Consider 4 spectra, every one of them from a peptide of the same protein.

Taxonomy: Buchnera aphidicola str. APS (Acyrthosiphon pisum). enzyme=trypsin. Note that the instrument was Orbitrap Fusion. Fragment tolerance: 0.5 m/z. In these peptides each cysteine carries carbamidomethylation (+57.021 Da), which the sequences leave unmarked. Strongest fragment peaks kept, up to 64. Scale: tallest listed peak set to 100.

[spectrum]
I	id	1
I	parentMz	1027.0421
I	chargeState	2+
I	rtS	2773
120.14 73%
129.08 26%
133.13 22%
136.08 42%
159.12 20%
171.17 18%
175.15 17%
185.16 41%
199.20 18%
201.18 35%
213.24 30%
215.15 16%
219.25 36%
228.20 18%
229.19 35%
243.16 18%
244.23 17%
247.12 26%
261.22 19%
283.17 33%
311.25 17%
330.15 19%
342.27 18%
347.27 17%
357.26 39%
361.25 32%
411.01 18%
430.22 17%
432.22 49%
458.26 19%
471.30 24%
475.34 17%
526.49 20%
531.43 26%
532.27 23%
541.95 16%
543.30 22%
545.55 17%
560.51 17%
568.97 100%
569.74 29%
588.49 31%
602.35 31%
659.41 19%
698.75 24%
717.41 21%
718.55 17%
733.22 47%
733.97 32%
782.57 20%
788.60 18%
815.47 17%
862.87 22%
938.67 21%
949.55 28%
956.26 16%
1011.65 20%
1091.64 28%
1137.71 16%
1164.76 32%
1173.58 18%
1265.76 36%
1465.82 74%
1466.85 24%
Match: FVNNISLTSQSFIMNPIK, probability 99%
Peak annotations: {"y13": 1465.82, "y3": 357.26, "a2": 219.25, "y11": 1265.76, "b2-18": 229.19, "b3": 361.25, "y10": 1164.76, "b5": 588.49, "y5": 602.35, "y8": 949.55, "b2": 247.12, "y1-18": 129.08, "y4": 471.30, "y13 13C": 1466.85, "b4-17": 458.26, "b11-18": 1173.58, "y2-17": 243.16, "b7": 788.60, "b4": 475.34}

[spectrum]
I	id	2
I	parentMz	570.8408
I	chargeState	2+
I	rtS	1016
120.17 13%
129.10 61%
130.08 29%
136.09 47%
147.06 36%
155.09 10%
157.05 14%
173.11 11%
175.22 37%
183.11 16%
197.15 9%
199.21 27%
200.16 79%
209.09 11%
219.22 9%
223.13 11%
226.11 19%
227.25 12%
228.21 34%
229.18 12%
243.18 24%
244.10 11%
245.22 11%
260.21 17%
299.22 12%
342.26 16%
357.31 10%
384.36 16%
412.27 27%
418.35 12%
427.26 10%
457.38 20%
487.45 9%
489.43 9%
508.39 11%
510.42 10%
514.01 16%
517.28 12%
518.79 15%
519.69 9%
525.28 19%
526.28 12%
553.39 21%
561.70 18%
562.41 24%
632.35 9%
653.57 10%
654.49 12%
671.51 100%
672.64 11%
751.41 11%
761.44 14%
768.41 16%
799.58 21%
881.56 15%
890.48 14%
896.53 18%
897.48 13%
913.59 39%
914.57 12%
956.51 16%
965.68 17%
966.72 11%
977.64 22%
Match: NLNKPSNLLK, probability 99%
Peak annotations: {"y6": 671.51, "a2": 200.16, "y1-18": 129.10, "y8": 913.59, "y1": 147.06, "b2": 228.21, "y2-17": 243.18, "b9-17": 977.64, "y7": 799.58, "y8^2": 457.38, "y8-17": 896.53, "y2": 260.21, "b3": 342.26, "b7": 768.41, "y9^2": 514.01, "b8": 881.56, "b6": 654.49, "y8 13C": 914.57, "y6 13C": 672.64, "b7-17": 751.41, "y4": 487.45}

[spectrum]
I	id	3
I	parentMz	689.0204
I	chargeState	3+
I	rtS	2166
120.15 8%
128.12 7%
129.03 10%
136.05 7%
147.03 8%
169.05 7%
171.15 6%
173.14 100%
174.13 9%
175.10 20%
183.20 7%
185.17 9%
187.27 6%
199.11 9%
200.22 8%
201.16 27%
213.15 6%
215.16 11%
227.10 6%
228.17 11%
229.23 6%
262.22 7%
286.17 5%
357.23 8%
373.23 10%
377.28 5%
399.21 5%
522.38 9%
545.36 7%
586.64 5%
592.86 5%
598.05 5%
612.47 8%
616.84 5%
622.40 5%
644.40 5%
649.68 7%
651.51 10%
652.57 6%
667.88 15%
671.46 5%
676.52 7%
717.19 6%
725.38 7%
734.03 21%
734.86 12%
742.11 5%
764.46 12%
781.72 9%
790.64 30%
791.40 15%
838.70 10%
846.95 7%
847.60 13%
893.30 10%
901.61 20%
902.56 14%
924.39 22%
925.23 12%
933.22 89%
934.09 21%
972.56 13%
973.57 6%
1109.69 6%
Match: TVGDILNENHAHIESFIR, probability 99%
Peak annotations: {"a2": 173.14, "y16^2": 933.22, "y13^2": 790.64, "b2": 201.16, "y12^2": 734.03, "y1": 175.10, "y7": 901.61, "y11-18^2": 667.88, "y7 13C": 902.56, "y8": 972.56, "y6": 764.46, "b12^2 or y5": 651.51, "b4": 373.23, "y4": 522.38, "y10^2": 612.47, "F immonium": 120.15, "b2-18": 183.20, "y14^2": 846.95, "y9": 1109.69}

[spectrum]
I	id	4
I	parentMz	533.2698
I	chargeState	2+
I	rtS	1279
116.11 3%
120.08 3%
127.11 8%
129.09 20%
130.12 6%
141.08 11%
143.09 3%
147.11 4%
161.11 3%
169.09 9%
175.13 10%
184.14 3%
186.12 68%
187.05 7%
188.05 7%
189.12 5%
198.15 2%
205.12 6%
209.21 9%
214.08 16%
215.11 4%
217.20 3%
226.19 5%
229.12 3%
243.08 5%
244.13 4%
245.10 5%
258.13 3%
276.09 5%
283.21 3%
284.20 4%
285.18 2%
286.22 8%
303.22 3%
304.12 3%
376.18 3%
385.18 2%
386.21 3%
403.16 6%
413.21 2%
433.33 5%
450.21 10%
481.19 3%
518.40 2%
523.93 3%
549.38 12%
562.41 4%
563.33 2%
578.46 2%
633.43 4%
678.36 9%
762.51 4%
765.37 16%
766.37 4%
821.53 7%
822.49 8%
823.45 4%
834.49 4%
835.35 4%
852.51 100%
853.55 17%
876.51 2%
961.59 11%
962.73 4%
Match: NVSSEVFQR, probability 99%
Peak annotations: {"y7": 852.51, "a2": 186.12, "y7 13C": 853.55, "y6": 765.37, "b2": 214.08, "y4": 549.38, "y3": 450.21, "y1": 175.13, "y5": 678.36, "y2-17": 286.22, "b3-17": 284.20, "y7-18": 834.49, "y6 13C": 766.37, "F immonium": 120.08, "y2": 303.22, "b3-18": 283.21}

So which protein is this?
Elongation factor Ts (tsf, P57326).

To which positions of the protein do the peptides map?
NVSSEVFQR (186-194), NLNKPSNLLK (205-214), FVNNISLTSQSFIMNPIK (224-241), TVGDILNENHAHIESFIR (242-259).

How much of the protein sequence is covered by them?
55 of 268 residues covered (21%).